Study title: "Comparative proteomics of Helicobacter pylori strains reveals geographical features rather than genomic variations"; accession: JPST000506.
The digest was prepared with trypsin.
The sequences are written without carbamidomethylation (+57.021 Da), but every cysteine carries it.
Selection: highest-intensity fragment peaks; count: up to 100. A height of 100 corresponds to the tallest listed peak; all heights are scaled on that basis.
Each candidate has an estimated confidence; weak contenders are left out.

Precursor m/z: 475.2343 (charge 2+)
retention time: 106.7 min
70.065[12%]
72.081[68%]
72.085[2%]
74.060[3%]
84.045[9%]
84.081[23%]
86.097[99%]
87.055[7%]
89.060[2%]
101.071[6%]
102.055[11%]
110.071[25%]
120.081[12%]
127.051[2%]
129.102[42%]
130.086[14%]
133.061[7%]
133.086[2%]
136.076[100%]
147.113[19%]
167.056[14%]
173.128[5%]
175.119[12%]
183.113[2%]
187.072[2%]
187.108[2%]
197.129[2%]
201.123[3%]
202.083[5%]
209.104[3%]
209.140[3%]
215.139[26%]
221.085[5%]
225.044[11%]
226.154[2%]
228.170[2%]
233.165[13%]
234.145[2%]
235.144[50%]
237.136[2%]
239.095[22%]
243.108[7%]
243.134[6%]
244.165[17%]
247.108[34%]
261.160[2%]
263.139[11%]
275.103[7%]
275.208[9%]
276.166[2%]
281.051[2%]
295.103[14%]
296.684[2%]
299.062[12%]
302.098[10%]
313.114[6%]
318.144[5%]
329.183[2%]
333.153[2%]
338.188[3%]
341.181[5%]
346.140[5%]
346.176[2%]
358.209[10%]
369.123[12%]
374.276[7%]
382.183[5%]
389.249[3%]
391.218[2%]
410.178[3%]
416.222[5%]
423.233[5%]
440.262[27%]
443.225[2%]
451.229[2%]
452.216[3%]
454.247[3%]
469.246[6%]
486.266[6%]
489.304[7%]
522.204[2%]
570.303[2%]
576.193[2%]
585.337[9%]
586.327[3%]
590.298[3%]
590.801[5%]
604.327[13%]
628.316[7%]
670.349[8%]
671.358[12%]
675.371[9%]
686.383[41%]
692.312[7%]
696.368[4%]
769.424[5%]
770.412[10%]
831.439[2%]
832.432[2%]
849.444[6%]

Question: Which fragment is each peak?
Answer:
147.113 y1 +K
275.208 y2 +K
374.276 y3 +V
489.304 y4 +D
604.327 y5 +D
675.371 y6 +A
338.188 y6(2+)
275.103 b2 +(pyro)-QY
346.140 b3 +A
576.193 b5 +DD
129.102 y1-H2O
130.086 y1-NH3
329.183 y6-H2O(2+)
84.045 a1
247.108 a2
318.144 a3
302.098 internal ADD
72.081 immonium V
84.081 immonium K-NH3
101.071 immonium Q
136.076 immonium Y

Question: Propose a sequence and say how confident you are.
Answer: (pyro)-QYADDVKK
ID confidence: 0.99

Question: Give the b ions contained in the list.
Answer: b2, b3 and b5.